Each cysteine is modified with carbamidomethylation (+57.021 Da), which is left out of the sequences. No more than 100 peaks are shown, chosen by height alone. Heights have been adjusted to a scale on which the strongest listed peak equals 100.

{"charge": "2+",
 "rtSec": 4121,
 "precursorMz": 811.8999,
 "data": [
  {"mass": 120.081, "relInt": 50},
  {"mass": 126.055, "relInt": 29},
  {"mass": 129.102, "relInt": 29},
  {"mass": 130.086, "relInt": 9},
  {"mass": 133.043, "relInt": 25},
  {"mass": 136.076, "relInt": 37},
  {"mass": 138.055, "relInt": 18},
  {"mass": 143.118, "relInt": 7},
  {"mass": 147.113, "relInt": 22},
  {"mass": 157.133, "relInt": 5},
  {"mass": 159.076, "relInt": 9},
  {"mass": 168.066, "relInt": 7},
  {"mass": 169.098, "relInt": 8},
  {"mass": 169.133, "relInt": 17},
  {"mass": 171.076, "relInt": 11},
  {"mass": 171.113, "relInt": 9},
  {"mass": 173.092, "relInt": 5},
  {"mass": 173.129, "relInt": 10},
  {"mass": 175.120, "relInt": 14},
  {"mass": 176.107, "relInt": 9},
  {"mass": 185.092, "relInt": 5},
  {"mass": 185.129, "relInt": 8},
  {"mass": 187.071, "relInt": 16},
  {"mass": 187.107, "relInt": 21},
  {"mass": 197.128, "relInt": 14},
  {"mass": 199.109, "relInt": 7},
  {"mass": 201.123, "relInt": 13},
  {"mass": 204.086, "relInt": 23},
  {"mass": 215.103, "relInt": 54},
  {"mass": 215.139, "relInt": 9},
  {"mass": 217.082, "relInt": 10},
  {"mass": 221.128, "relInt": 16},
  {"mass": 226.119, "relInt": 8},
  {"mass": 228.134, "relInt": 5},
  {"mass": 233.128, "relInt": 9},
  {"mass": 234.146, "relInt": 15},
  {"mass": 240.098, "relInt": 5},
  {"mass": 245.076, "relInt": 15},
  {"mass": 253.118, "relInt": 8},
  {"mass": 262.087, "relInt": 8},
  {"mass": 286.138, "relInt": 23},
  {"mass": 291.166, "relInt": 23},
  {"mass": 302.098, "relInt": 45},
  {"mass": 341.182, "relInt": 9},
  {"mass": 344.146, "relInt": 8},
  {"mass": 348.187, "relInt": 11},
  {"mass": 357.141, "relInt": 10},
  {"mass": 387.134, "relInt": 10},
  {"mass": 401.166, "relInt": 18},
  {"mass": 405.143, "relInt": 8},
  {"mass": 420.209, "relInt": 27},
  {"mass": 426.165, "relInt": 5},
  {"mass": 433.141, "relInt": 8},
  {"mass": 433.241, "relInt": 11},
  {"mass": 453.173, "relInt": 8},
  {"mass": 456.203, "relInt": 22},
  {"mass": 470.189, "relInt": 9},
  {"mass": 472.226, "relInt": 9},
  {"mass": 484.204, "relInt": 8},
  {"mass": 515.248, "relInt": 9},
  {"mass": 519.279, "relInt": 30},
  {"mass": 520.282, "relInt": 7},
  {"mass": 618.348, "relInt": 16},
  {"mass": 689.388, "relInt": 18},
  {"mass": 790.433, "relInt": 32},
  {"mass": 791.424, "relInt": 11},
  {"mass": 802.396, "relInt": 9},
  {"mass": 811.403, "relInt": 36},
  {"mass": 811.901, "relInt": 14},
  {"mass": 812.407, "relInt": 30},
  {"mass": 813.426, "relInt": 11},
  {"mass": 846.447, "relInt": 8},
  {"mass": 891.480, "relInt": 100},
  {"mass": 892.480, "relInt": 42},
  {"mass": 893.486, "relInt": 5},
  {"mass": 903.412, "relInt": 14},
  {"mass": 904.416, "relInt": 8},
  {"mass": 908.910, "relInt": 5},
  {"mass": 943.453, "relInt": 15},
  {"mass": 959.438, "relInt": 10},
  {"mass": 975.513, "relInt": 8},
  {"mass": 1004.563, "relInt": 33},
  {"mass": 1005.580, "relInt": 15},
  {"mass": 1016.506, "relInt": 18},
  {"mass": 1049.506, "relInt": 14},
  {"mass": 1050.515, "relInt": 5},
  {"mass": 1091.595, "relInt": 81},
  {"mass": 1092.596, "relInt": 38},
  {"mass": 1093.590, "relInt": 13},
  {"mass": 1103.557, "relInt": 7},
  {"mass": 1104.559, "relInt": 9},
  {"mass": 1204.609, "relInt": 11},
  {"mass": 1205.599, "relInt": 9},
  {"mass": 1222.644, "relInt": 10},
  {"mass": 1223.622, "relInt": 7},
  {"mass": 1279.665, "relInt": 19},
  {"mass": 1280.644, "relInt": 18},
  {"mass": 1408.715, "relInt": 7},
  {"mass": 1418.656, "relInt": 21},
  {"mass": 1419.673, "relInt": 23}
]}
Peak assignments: y1-H2O at 129.10, y1-NH3 at 130.09, y1 at 147.11, a2 at 187.11, b2 at 215.10, y2 at 234.15, int VEG at 286.14, y3 at 291.17, int DEG at 302.10, b3 at 344.15, b4 at 401.17, int EGMS at 405.14, y4 at 420.21, int DEGM at 433.14, y5 at 519.28, y5+i at 520.28, y6 at 618.35, y7 at 689.39, y8 at 790.43, parent^2 at 811.90, y9 at 891.48, y9+i at 892.48, y9+2i at 893.49, y10 at 1004.56, y11 at 1091.60, y11+i at 1092.60, y11+2i at 1093.59, y12-H2O at 1204.61, y12 at 1222.64, y13 at 1279.67, y14 at 1408.72
Interpretation: VDEGMSITTAVVEGSK
Confidence in the match: confident
Elemental formula: C67H115N17O27S
Monoisotopic mass: 1621.7869 Da
Mass error: -1.0 ppm
Explained intensity: 47%
Bond coverage: 14 of 15
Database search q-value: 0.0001
Organism: Giardia intestinalis

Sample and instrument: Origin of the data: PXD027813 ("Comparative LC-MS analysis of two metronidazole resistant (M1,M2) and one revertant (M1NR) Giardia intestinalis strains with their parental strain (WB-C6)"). Sample organism: Giardia lamblia ATCC 50803. Conditions of this sample: material: trophozoite cells; medium: TYI-S-33; strain: WB-C6; genotype: parental, metronidazole sensitive. The peptides come from proteins digested with trypsin. Spectra from Q Exactive Plus, fragmentation method HCD.